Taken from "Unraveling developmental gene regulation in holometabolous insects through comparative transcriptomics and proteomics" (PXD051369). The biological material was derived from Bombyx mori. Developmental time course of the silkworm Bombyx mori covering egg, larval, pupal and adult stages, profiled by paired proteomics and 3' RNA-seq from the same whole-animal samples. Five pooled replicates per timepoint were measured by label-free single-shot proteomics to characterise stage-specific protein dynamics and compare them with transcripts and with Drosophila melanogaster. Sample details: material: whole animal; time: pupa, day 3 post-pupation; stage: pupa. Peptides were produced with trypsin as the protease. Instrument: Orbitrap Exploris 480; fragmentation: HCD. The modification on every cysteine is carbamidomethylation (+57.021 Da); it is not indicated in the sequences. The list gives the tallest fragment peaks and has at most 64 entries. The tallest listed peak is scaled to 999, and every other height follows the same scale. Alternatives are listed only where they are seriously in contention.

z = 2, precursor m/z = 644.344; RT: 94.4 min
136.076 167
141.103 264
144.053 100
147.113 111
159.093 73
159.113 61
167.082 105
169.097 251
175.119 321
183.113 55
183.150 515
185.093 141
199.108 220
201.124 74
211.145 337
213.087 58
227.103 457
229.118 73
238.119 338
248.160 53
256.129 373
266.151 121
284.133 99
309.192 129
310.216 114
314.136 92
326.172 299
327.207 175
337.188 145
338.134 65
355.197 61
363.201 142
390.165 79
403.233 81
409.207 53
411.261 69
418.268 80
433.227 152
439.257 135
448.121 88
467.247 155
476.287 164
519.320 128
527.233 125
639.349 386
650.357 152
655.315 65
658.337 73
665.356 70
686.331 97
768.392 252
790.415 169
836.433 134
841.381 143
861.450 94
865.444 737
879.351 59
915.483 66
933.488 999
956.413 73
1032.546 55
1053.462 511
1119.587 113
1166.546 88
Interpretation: APSVPWMTGLTK (99%)
Chemical formula: C59H94N14O16S
Calculated mass: 1286.6693 Da
From protein: Carboxylic ester hydrolase (100174825, B3GS55)
Protein positions: 341-352
Taxon: Bombyx mori
Measured neutral mass: 1286.673 Da
Fragment matches: 147.113 y1 +K | 248.160 y2 +T | 418.268 y4 +GL | 519.320 y5 +T | 650.357 y6 +M | 836.433 y7 +W | 933.488 y8 +P | 467.247 y8(2+) | 1032.546 y9 +V | 1119.587 y10 +S | 169.097 b2 +AP | 256.129 b3 +S | 355.197 b4 +V | 915.483 y8-H2O | 238.119 b3-H2O | 337.188 b4-H2O | 141.103 a2 | 686.331 internal PWMTGL | 159.093 W immonium